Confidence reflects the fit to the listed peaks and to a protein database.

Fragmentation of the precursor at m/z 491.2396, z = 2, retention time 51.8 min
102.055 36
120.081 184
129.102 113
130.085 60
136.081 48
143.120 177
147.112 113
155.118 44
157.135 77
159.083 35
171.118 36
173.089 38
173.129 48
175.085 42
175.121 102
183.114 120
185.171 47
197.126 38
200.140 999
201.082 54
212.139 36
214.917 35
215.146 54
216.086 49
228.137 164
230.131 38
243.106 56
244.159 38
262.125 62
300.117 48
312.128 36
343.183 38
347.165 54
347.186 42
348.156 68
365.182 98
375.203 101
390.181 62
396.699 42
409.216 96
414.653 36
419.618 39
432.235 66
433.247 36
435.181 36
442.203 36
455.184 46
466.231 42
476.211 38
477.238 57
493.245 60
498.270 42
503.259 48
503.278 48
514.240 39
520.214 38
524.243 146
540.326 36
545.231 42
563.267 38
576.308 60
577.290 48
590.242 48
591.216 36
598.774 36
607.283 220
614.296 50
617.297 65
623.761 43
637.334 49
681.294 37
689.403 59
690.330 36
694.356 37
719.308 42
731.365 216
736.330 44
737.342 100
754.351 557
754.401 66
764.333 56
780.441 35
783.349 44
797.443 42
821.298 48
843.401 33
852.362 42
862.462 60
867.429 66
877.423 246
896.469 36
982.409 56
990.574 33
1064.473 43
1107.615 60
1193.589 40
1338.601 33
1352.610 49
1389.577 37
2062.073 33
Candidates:
1. NLFNQW(diox)K - 0.90
PTMs: dioxidation on W6 | Formula: C45H64N12O13 | Calculated monoisotopic mass: 980.4716 Da | Precursor error: -7.1 ppm | Share of listed intensity explained: 39% | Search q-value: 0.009 | Precursor neutral mass: 980.465 Da | Order taken from the database: none
Ion assignments: 120.08 immonium F, 129.10 y1-H2O, 130.09 y1-NH3, 147.11 y1, 200.14 a2, 228.14 b2, 348.16 y2-NH3, 365.18 y2, 375.20 b3, 476.21 y3-NH3, 493.25 y3, 503.26 int LFNQ, 607.28 y4, 617.30 b5, 754.35 y5, 867.43 y6

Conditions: Species listed for the study: Pan troglodytes and Pongo pygmaeus. Sample conditions: material: sperm cells. The sample was digested using trypsin. The spectra were recorded on Orbitrap Fusion.